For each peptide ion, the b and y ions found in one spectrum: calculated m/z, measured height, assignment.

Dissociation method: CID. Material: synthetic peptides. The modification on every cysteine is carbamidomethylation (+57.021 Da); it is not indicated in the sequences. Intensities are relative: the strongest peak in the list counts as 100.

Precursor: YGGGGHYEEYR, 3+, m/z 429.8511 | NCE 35
169.595, 1 y2++
175.119, 1 y1
221.092, 6 b2
234.116, 1 y3++
265.111, 1 b6++
278.114, 1 b3
335.135, 1 b4
338.182, 5 y2
346.643, 1 b7++
380.169, 2 y5++
392.156, 1 b5
411.164, 1 b8++
448.698, 1 y6++
467.225, 2 y3
475.686, 1 b9++
477.209, 1 y7++
505.720, 3 y8++
529.215, 1 b6
534.231, 59 y9++
557.217, 1 b10++
562.741, 100 y10++
596.267, 2 y4
692.279, 1 b7
759.331, 1 y5
821.321, 1 b8
896.390, 1 y6
950.364, 1 b9

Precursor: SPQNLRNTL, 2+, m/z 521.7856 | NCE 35
185.092, 9 b2
233.150, 8 y2
252.150, 1 y4++
308.692, 1 y5++
313.151, 5 b3
347.193, 6 y3
348.693, 3 b6++
405.714, 12 b7++
427.194, 12 b4
429.743, 25 y7++
456.238, 90 b8++
478.270, 100 y8++
503.294, 61 y4
540.278, 16 b5
616.378, 33 y5
696.379, 25 b6
730.421, 72 y6
810.422, 17 b7
858.479, 32 y7
911.469, 8 b8
955.532, 1 y8

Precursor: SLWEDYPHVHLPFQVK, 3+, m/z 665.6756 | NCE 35
201.123, 4 b2
246.181, 1 y2
261.158, 1 y4++
309.684, 1 y5++
366.226, 1 y6++
374.240, 1 y3
387.203, 7 b3
434.756, 3 y7++
484.290, 2 y8++
514.727, 1 b8++
516.245, 5 b4
521.308, 1 y4
552.819, 5 y9++
564.261, 1 b9++
601.346, 15 y10++
618.361, 8 y5
631.272, 8 b5
632.791, 4 b10++
682.877, 21 y11++
731.445, 3 y6
737.859, 1 b12++
740.391, 71 y12++
794.336, 4 b6
804.912, 100 y13++
811.394, 1 b13++
868.504, 2 y7
891.388, 1 b7
924.957, 2 b15++
967.572, 1 y8
1028.447, 1 b8
1104.631, 1 y9
1127.516, 1 b9
1201.684, 1 y10
1377.659, 1 b11
1479.774, 1 y12

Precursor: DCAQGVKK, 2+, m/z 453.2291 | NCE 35
147.113, 13 y1
216.152, 6 y4++
275.208, 17 y2
276.065, 19 b2
280.182, 3 y5++
315.700, 10 y6++
347.102, 14 b3
374.276, 54 y3
380.176, 23 b7++
395.716, 100 y7++
431.298, 38 y4
475.161, 8 b4
532.182, 6 b5
559.356, 22 y5
630.393, 54 y6
631.250, 39 b6
759.345, 3 b7
790.424, 8 y7

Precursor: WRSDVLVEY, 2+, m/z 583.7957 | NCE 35
182.081, 11 y1
273.127, 1 b4++
311.124, 21 y2
343.188, 2 b2
379.203, 1 b6++
410.192, 8 y3
428.737, 11 b7++
430.220, 1 b3
493.259, 62 b8++
523.276, 5 y4
545.247, 2 b4
622.345, 1 y5
644.315, 10 b5
737.372, 1 y6
757.399, 26 b6
824.404, 1 y7
856.468, 100 b7
980.505, 1 y8
985.510, 39 b8

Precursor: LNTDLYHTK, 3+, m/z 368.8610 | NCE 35
147.113, 3 y1
193.113, 2 y3++
228.134, 100 b2
248.160, 1 y2
274.645, 2 y4++
329.182, 11 b3
331.187, 29 y5++
385.219, 2 y3
388.701, 7 y6++
429.211, 35 b7++
439.224, 76 y7++
444.209, 16 b4
496.246, 40 y8++
548.283, 1 y4
557.293, 6 b5
661.367, 1 y5
720.356, 1 b6
776.394, 1 y6

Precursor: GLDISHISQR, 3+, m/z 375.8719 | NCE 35
171.113, 7 b2
175.119, 1 y1
252.150, 1 y4++
286.140, 2 b3
303.178, 1 y2
312.161, 1 b6++
320.680, 1 y5++
364.196, 6 y6++
368.703, 1 b7++
390.210, 1 y3
399.224, 1 b4
412.219, 1 b8++
420.738, 5 y7++
476.248, 1 b9++
478.251, 100 y8++
486.256, 1 b5
503.294, 1 y4
623.315, 1 b6
640.353, 1 y5
727.385, 1 y6
736.399, 1 b7
840.469, 1 y7